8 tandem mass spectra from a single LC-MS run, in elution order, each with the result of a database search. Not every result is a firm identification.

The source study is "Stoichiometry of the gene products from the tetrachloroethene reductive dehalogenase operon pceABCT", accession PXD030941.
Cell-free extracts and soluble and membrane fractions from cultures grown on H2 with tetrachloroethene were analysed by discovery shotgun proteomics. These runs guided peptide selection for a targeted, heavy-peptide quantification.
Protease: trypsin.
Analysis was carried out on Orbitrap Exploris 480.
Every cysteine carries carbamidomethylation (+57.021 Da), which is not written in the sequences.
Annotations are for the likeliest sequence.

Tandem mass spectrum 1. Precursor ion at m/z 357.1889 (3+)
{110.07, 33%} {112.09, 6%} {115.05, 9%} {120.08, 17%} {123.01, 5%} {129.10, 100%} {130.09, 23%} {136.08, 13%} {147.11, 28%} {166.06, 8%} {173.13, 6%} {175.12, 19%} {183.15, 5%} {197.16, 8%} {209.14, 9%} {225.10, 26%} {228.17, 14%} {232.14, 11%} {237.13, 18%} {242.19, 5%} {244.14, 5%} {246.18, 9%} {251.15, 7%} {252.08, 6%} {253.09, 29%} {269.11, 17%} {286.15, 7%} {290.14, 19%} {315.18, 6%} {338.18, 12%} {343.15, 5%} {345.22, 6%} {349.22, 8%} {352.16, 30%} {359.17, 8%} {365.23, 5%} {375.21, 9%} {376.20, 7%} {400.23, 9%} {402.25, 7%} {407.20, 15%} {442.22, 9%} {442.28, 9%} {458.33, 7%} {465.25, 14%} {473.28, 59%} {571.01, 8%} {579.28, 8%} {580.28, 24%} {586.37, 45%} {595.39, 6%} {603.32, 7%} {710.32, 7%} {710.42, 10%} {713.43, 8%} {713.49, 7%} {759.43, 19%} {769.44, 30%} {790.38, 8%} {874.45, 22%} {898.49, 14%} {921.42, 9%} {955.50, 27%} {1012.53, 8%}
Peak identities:
mz,ion
175.12,y1 +R
232.14,y2 +G
345.22,y3 +I
442.28,y4 +P
769.44,y7 +GRN
898.49,y8 +E
955.50,y9 +G
1012.53,y10 +G
338.18,y10(3+)
115.05,b2 +GG
112.09,immonium R-NH3
Call: GGGEGRNPIGR (confidence 90%)
Monoisotopic mass: 1068.5425 Da
Precursor mass error: +2.3 ppm
Neutral mass: 1068.545 Da

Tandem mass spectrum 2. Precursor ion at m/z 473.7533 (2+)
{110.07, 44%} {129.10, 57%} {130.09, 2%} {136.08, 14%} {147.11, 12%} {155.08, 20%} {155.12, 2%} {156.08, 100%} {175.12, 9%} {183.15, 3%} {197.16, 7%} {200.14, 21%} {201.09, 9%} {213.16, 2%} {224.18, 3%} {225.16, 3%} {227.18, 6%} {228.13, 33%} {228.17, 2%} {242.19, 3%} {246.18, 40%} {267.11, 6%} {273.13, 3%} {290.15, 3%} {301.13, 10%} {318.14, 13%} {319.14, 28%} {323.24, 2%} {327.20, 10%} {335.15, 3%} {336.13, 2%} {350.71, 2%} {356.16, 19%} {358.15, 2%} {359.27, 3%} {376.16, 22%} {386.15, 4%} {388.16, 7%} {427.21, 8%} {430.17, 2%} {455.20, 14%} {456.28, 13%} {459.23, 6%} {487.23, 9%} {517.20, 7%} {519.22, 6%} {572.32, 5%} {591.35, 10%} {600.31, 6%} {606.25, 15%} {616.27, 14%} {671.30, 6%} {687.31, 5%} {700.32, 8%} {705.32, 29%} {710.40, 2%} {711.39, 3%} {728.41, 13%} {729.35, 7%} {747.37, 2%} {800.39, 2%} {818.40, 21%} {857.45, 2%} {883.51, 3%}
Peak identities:
mz,ion
356.16,y3 +HEA
519.22,y4 +Y
606.25,y5 +S
705.32,y6 +V
818.40,y7 +L
242.19,b2 +KL
591.35,b5 +VSY
728.41,b6 +H
857.45,b7 +E
201.09,y2-H2O
687.31,y6-H2O
800.39,y7-H2O
224.18,b2-H2O
225.16,b2-NH3
323.24,b3-H2O
710.40,b6-H2O
388.16,internal-SYH
430.17,internal-YHE
487.23,internal-VSYH
517.20,internal-SYHE
110.07,immonium H
136.08,immonium Y
Call: KLVSYHEA (confidence 99%)
Monoisotopic mass: 945.4920 Da
Precursor mass error: +0.1 ppm
Neutral mass: 945.492 Da

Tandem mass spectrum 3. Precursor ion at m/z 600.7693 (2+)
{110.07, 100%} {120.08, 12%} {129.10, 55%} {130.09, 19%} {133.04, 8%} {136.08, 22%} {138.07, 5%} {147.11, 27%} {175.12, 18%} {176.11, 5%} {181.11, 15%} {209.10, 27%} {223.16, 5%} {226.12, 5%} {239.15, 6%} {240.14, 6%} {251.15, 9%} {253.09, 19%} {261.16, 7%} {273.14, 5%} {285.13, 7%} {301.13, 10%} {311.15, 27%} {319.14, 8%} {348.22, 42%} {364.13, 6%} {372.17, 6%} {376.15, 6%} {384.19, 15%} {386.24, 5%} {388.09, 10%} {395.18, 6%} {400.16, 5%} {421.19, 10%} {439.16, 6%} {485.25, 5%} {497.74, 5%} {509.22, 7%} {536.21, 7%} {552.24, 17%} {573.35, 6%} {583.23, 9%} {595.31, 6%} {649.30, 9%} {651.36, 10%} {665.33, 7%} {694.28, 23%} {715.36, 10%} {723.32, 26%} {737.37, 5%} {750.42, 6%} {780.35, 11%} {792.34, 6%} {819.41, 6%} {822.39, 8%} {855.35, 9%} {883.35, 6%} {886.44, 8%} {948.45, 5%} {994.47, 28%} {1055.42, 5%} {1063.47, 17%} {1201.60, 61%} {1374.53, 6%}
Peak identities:
mz,ion
147.11,y1 +K
261.16,y2 +N
421.19,y3 +C
536.21,y4 +D
649.30,y5 +L
819.41,y7 +GI
948.45,y8 +E
1063.47,y9 +D
253.09,b2 +HD
439.16,b4 +EG
552.24,b5 +I
665.33,b6 +L
780.35,b7 +D
129.10,y1-H2O
130.09,y1-NH3
364.13,b3-H2O
110.07,immonium H
133.04,immonium C(cam)
Call: HDEGILDCNK (confidence 99%)
Monoisotopic mass: 1199.5241 Da
Precursor mass error: -0.0 ppm
Neutral mass: 1199.524 Da

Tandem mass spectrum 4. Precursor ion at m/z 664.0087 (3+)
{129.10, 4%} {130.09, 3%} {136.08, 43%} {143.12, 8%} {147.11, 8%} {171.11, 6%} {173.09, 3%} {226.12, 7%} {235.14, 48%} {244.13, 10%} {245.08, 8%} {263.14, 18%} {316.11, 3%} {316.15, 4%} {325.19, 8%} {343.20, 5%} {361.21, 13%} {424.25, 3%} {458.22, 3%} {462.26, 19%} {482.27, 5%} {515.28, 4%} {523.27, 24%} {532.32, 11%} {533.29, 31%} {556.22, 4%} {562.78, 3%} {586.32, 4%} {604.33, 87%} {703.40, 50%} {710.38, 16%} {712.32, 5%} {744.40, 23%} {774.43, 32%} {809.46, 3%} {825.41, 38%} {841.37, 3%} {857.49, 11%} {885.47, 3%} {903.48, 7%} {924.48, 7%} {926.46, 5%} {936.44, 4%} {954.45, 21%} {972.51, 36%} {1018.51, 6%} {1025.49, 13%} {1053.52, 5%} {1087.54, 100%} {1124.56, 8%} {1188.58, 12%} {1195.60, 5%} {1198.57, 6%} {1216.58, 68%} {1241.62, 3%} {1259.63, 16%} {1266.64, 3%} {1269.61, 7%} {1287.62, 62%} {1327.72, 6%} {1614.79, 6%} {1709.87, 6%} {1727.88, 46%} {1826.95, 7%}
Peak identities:
mz,ion
147.11,y1 +K
361.21,y3 +VD
462.26,y4 +T
533.29,y5 +A
604.33,y6 +A
703.40,y7 +V
774.43,y8 +A
903.48,y9 +E
1018.51,y10 +D
1614.79,y15
1727.88,y16 +I
1826.95,y17 +V
263.14,b2 +YV
532.32,b4 +IR
744.40,b6 +PD
857.49,b7 +L
972.51,b8 +D
1087.54,b9 +D
1216.58,b10 +E
1287.62,b11 +A
129.10,y1-H2O
130.09,y1-NH3
244.13,y2-H2O
343.20,y3-H2O
515.28,y5-H2O
586.32,y6-H2O
885.47,y9-H2O
1709.87,y16-H2O
1198.57,b10-H2O
1269.61,b11-H2O
235.14,a2
1188.58,a10
1259.63,a11
143.12,internal-AV-CO
171.11,internal-AV
173.09,internal-AT
245.08,internal-DE
316.11,internal-DEA
316.15,internal-TVD
482.27,internal-IRPD
556.22,internal-PDLDD
136.08,immonium Y
Call: YVIRPDLDDEAVAATVDK (confidence 99%)
Monoisotopic mass: 1989.0055 Da
Precursor mass error: -0.6 ppm
Neutral mass: 1989.004 Da

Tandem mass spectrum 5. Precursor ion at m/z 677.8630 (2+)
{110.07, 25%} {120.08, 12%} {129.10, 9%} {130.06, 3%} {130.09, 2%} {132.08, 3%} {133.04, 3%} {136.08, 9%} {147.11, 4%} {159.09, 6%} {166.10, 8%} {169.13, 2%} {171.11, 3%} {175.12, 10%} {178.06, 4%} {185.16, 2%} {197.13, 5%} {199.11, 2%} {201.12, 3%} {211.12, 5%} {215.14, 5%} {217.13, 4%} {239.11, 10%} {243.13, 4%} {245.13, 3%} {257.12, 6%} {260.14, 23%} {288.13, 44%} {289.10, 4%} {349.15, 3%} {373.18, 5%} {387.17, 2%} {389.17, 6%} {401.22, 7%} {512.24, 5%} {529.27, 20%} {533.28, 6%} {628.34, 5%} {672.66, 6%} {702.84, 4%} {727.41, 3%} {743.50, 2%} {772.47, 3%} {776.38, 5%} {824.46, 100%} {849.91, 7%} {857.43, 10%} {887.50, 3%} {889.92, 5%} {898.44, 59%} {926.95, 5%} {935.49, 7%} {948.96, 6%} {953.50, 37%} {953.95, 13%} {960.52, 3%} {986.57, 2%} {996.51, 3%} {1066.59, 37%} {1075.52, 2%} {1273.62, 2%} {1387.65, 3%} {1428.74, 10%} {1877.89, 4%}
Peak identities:
mz,ion
175.12,y1 +R
529.27,y5
628.34,y6 +V
727.41,y7 +V
824.46,y8 +P
953.50,y9 +E
1066.59,y10 +I
288.13,b2 +TW
401.22,b3 +I
935.49,y9-H2O
512.24,b4-H2O
260.14,a2
169.13,internal-PV-CO
197.13,internal-PV
215.14,internal-IE-CO
243.13,internal-IE
159.09,immonium W
Call: TWIEPVVPGAER as its M+1 isotope (confidence 99%)
Monoisotopic mass: 1352.7089 Da
Neutral mass: 1353.711 Da (M+1 peak)

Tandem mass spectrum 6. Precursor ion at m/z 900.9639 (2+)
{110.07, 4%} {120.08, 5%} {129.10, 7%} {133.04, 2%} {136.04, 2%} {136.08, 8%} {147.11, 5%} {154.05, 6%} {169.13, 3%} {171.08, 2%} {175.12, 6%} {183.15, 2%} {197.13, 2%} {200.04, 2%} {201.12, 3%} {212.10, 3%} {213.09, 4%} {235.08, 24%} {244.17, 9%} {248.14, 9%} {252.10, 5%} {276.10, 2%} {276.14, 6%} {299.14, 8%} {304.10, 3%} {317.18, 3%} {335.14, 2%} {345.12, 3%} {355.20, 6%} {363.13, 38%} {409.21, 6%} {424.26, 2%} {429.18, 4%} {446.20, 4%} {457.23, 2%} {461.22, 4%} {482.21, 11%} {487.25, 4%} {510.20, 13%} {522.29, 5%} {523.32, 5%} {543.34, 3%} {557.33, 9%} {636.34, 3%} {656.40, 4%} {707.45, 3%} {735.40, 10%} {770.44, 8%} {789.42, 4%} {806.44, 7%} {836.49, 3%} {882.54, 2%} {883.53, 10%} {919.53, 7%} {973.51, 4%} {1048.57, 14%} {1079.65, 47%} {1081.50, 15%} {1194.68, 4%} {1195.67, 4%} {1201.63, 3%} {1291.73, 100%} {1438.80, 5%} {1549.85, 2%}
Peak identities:
mz,ion
147.11,y1 +K
244.17,y2 +P
557.33,y5 +AIE
656.40,y6 +V
770.44,y7 +N
883.53,y8 +I
1079.65,y10 +PV
1194.68,y11 +D
1291.73,y12 +P
1438.80,y13 +F
235.08,b2 +SM[+15.9949]
363.13,b3 +Q
510.20,b4 +F
129.10,y1-H2O
355.20,y3-H2O
171.08,b2-CH4SO
299.14,b3-CH4SO
345.12,b3-H2O
446.20,b4-CH4SO
335.14,a3
482.21,a4
169.13,internal-PV-CO
197.13,internal-PV
213.09,internal-PD
248.14,internal-QF-CO
276.10,internal-M[+15.9949]Q
276.14,internal-QF
409.21,internal-PDPV
424.26,internal-PVIN
522.29,internal-PDPVI
523.32,internal-PVINV
636.34,internal-PDPVIN
120.08,immonium F
Call: SM[+15.9949]QFPDPVINVAIEPK (confidence 99%)
Monoisotopic mass: 1799.9128 Da
Precursor mass error: +0.3 ppm
Neutral mass: 1799.913 Da

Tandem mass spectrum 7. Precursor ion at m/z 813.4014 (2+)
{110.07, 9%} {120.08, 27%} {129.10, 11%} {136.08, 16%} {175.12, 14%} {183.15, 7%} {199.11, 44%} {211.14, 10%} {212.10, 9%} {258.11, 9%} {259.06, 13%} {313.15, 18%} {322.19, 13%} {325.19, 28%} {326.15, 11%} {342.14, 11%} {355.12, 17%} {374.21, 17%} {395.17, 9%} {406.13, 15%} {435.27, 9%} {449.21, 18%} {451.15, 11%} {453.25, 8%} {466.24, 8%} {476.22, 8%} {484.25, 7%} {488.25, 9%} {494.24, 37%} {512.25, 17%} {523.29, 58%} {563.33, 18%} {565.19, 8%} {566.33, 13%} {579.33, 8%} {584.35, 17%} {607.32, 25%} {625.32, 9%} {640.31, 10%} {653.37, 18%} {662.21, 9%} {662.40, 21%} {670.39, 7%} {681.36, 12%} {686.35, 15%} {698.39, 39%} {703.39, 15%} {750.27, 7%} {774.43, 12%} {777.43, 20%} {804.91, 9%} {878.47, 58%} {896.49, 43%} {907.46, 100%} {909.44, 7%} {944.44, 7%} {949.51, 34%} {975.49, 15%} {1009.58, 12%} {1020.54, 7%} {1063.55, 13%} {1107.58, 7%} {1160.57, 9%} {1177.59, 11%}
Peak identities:
mz,ion
342.14,y3 +HAD
640.31,y6 +GQI
907.46,y9 +PGL
1020.54,y10 +L
1107.58,y11 +S
258.11,b2 +QE
355.12,b3-NH3
110.07,immonium H
120.08,immonium F
Call: QENFSLPGLGQIHAD (confidence 60%) or another sequence or form (confidence 40%)
Neutral mass: 1624.788 Da

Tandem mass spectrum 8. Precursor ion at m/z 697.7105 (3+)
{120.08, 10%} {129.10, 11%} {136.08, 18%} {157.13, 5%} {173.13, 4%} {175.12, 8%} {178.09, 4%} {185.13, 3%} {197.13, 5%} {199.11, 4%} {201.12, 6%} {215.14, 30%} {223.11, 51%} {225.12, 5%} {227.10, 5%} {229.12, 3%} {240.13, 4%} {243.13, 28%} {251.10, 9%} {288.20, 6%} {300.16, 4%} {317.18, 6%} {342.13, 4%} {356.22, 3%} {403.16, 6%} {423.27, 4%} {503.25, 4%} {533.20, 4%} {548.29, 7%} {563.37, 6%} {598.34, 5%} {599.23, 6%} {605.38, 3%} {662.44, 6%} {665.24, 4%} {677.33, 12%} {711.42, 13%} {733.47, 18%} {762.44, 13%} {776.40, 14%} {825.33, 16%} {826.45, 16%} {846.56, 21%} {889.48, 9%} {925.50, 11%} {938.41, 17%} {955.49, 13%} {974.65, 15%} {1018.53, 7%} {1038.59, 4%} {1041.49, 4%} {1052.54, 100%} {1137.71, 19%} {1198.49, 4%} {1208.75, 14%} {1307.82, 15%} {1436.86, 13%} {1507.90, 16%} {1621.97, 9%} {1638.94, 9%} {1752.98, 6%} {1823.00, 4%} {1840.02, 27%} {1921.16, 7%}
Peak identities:
mz,ion
563.37,y4
662.44,y5 +V
733.47,y6 +A
846.56,y7 +I
974.65,y8 +K
1137.71,y9 +Y
1208.75,y10 +A
1307.82,y11 +V
1436.86,y12 +E
1507.90,y13 +A
1638.94,y14 +M
1752.98,y15 +N
1840.02,y16 +S
251.10,b2 +SY
129.10,y1-H2O
1823.00,y16-NH3
223.11,a2
300.16,internal-AEV
120.08,immonium F
136.08,immonium Y
Call: SYSNMAEVAYKIAVFLRK as its M+1 isotope (confidence 99%)
Monoisotopic mass: 2089.1030 Da
Neutral mass: 2090.110 Da (M+1 peak)